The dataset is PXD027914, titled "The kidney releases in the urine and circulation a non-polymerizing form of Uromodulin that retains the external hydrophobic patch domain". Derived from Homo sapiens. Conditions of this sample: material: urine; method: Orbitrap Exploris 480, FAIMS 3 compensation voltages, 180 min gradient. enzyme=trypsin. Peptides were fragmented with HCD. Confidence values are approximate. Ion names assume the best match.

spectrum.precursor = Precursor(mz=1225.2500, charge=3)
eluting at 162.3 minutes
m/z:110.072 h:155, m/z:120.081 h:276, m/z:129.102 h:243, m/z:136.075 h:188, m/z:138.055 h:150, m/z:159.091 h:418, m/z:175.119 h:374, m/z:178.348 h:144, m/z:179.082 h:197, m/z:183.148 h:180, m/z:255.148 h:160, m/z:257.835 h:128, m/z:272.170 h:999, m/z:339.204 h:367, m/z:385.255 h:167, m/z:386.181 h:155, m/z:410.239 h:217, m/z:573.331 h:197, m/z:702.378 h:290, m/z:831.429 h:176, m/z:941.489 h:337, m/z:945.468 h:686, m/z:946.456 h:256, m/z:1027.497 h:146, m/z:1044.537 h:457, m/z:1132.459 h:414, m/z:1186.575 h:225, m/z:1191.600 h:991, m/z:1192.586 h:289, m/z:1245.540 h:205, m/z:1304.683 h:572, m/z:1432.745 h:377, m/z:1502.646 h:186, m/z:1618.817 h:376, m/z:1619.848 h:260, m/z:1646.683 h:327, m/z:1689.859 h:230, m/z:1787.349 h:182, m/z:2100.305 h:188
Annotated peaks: {"y2": 272.170, "y10": 1191.600, "y8": 945.468, "y11": 1304.683, "y9": 1044.537, "immonium W": 159.091, "b10": 1132.459, "y12": 1432.745, "y13": 1618.817, "y1": 175.119, "int. PIQ": 339.204, "b15": 1646.683, "y6": 702.378, "immonium F": 120.081, "y14": 1689.859, "int. PIQA": 410.239, "b11": 1245.540, "a1": 179.082, "y5": 573.331, "immonium Y": 136.075, "b13": 1502.646, "y7": 831.429, "y3": 385.255, "y2-NH3": 255.148, "int. QAW": 386.181, "immonium H": 110.072, "y9-NH3": 1027.497}
Best hit: (+43.01)-YLC(+57.02)GAHSDGQLQEGSPIQAWQLFVNEESTIPR [about even, 50%]
Observed mass: 3672.728 Da